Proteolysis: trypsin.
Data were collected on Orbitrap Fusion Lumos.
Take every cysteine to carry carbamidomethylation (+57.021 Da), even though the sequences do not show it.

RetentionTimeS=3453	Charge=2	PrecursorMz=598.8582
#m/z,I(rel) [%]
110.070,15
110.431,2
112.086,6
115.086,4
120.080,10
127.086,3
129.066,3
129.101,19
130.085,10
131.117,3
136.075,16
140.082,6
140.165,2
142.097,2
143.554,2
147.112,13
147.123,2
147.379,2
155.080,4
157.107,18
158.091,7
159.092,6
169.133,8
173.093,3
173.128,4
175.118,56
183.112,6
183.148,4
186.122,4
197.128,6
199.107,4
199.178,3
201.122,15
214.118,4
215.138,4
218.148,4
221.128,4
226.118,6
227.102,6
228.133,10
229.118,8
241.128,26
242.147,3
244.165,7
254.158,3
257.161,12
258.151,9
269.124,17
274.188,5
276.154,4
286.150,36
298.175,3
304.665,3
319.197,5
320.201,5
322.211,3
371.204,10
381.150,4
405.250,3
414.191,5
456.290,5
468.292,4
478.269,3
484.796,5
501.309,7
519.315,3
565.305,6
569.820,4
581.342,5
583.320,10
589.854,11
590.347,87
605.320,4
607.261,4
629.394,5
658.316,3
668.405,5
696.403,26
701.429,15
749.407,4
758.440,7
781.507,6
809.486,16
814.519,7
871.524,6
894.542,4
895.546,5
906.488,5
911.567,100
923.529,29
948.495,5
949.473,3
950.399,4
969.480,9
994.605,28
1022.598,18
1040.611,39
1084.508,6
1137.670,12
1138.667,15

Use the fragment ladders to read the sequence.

A precursor at m/z 598.8582 with charge 2+ means a neutral mass of 1195.702 Da.

For the y series, read from the C-terminus and start from water plus a proton (19.018):
y1 175.118: +156.100 = R
y2 274.188: +99.070 = V
y4 501.309: +227.121 = a gap that may be A + R, or L/I + N, or Q + V (this step gives no order)
y6 701.429: +200.120 = a gap that may be L/I + S, or T + V (this step gives no order)
y7 814.519: +113.090 = L/I
y8 911.567: +97.048 = P
y9 1040.611: +129.044 = E
Last y ion to MH+: 156.10 = R

b series | from N-terminus | start H+ (1.007):
b2 286.150: +285.143 = a gap that may be E + R, or V + W (this step gives no order)
b 583.320: +297.170 = a gap (residues unknown)
b 696.403: +113.083 = L/I
b 809.486: +113.083 = L/I
b 923.529: +114.043 = N
b 1022.598: +99.069 = V
From the last b ion to the whole peptide (MH+ - H2O): 156.10 = R

Joining the ladders at b 583.320 and y 701.429: 87.03 = S

The spectrum is assigned to REPLSLINVR, calculated mass 1195.704 Da. Caveat: nothing in these steps tells L from I.

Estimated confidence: 99%
Peak annotations: imm(R-NH3) 112.09 | y1-H2O 157.11 | y1-NH3 158.09 | int(LS-CO) 173.13 | y1 175.12 | int(LS-H2O) 183.11 | int(NV-CO) 186.12 | int(EP-CO) 199.11 | int(LS) 201.12 | int(NV) 214.12 | int(EP) 227.10 | int(IN) 228.13 | y2-NH3 257.16 | b2-NH3 269.12 | y2 274.19 | b2 286.15 | int(PLS) 298.18 | y3-NH3 371.20 | b7 2+ 405.25 | y8 2+ 456.29 | y4 501.31 | b5-H2O 565.31 | b5 583.32 | precursor-H2O 2+ 589.85 | precursor-NH3 2+ 590.35 | a6 668.41 | b6 696.40 | y6 701.43 | b7 809.49 | y7 814.52 | y8-NH3 894.54 | y8-NH3 M+1 895.55 | y8 911.57 | b8 923.53 | a9 994.61 | b9 1022.60 | y9 1040.61